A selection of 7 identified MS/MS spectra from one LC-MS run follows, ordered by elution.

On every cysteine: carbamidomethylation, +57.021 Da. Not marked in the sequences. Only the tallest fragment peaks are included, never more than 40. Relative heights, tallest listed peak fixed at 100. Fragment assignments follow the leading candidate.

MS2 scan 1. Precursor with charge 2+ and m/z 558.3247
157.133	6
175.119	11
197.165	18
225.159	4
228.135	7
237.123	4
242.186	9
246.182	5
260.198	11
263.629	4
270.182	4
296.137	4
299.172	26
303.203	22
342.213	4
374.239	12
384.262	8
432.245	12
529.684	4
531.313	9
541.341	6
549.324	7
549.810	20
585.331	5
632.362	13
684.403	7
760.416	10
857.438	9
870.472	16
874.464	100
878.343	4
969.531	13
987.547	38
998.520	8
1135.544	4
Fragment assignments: y2 +VK = 246.182, y3 +G = 303.203, y4 +E = 432.245, y5 +V = 531.313, y6 +T = 632.362, y7 +Q = 760.416, y8 +N = 874.464, y9 +I = 987.547, b2 +KI = 242.186, b5 +NQT = 585.331, b6 +V = 684.403, b8 +EG = 870.472, b9 +V = 969.531, y8-NH3 = 857.438, b2-NH3 = 225.159, p-H2O^2 = 549.324, p-NH3^2 = 549.810, IN internal = 228.135
Peptide call: KINQTVEGVK (confidence 0.99)
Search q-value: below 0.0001
Observed mass: 1114.635 Da

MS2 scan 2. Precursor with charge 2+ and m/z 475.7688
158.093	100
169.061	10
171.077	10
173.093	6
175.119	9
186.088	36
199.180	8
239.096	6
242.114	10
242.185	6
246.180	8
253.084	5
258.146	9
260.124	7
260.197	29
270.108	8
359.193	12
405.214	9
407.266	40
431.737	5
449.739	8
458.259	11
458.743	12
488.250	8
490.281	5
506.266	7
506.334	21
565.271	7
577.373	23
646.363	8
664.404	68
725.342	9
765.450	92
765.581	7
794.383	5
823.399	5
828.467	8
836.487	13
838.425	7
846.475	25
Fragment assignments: y2 +LK = 260.197, y3 +F = 407.266, y4 +V = 506.334, y5 +A = 577.373, y6 +S = 664.404, y7 +T = 765.450, y8 +A = 836.487, b2 +NA = 186.088, y2-H2O = 242.185, b2-NH3 = 169.061, b3-NH3 = 270.108, a2 = 158.093, AT internal = 173.093, ATS-H2O internal = 242.114, SAV internal = 258.146, ATS internal = 260.124, TSAV internal = 359.193, SAVF internal = 405.214
Peptide call: NATSAVFLK (confidence 0.99)
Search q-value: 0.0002
Observed mass: 949.523 Da

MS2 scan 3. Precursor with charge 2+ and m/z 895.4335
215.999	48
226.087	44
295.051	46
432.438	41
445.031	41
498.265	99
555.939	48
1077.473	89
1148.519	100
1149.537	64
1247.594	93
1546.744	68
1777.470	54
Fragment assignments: y4 = 498.265, y9 = 1077.473, y10 +A = 1148.519, y11 +V = 1247.594, y14 +AEV = 1546.744
Peptide call: DKAEVVASTFDEPPER (confidence 0.90)
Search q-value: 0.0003
Observed mass: 1788.852 Da

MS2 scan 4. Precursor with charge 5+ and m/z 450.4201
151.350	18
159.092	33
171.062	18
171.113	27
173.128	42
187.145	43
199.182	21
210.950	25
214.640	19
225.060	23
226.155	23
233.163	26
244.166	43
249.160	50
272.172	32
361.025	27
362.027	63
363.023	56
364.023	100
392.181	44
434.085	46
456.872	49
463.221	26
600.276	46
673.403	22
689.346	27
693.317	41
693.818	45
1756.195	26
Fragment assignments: y2 +PK = 244.166, y6 = 689.346, y10^2 = 600.276, y11^2 +W = 693.317, b3 +YID = 392.181, b4 +A = 463.221, y2-H2O = 226.155, a2 = 249.160, imm W = 159.092, y11^2+i = 693.818
Peptide call: YIDAISSLWCNVHGHNHPK (confidence 0.90)
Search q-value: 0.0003
Observed mass: 2247.064 Da

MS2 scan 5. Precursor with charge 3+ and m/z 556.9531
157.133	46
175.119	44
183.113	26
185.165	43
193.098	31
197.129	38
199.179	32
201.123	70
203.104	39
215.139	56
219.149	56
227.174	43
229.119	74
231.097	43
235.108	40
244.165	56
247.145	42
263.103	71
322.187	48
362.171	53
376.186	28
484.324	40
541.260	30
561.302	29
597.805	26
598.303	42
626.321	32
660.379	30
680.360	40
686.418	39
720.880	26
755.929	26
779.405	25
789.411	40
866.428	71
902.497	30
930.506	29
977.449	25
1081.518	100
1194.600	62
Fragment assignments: y5 = 680.360, y7 +GE = 866.428, y9 +SQ = 1081.518, y9^2 = 541.260, y10 +L = 1194.600, y10^2 = 597.805, y12^2 +FV = 720.880, b2 +ID = 229.119, b3 +F = 376.186, y8-NH3 = 977.449, a2 = 201.123, DFV internal = 362.171
Peptide call: IDFVLSQGEEEFKK (confidence 0.90)
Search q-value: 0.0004
Observed mass: 1667.837 Da

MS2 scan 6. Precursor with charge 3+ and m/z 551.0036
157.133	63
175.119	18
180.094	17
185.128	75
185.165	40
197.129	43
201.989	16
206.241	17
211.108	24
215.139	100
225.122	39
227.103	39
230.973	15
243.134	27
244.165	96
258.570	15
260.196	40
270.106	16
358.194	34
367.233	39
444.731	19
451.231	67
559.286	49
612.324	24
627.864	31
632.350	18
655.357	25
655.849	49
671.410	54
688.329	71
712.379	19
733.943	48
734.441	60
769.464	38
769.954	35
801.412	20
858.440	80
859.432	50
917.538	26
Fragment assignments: y2 +IK = 260.196, y6 = 671.410, y8 +FV = 917.538, y11^2 +LSH = 627.864, y13^2 +LV = 733.943, y14^2 +A = 769.464, b2 +IA = 185.128, b7 = 734.441, y3-NH3 = 358.194, a2 = 157.133
Peptide call: IALVLSHFVPAKDIK (confidence 0.90)
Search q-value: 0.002
Observed mass: 1649.989 Da

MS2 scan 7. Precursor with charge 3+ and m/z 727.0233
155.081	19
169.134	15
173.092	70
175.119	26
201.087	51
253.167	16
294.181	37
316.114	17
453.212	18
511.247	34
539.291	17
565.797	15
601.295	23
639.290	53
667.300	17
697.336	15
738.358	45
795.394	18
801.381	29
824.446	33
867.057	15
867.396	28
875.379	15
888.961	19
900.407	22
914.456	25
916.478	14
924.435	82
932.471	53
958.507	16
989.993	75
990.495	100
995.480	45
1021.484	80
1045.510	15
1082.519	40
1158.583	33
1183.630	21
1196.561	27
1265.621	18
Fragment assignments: y2 +FK = 294.181, y5 +DEE = 667.300, y6 +K = 795.394, y7 +E = 924.435, y8 +P = 1021.484, y8^2 = 511.247, y10 +PF = 1265.621, y13^2 +LRI = 824.446, y14^2 +E = 888.961, y15^2 +S = 932.471, y16^2 +D = 989.993, b2 +AE = 201.087, b3 +D = 316.114, b7 = 801.381, b8 +I = 914.456, b10 +PF = 1158.583, y17-H2O^2 = 1045.510, a2 = 173.092, y16^2+i = 990.495
Peptide call: AEDSELRIPFPEKDEEFK (confidence 0.99)
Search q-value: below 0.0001
Observed mass: 2178.048 Da

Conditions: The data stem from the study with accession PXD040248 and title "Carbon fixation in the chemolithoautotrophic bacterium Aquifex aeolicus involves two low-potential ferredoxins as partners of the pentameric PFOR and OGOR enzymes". Taxonomy: Aquifex aeolicus. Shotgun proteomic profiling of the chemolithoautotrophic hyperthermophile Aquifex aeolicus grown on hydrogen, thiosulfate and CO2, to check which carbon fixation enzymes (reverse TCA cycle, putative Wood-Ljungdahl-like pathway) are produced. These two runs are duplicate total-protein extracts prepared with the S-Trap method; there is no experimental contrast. Recorded for this sample: strain: VF5; material: cells; medium: SME mineral medium with H2/CO2 and thiosulfate; time: late exponential phase; extract: soluble fraction. Digestion protease: trypsin. For these measurements the instrument was Q Exactive and fragmentation was done by HCD.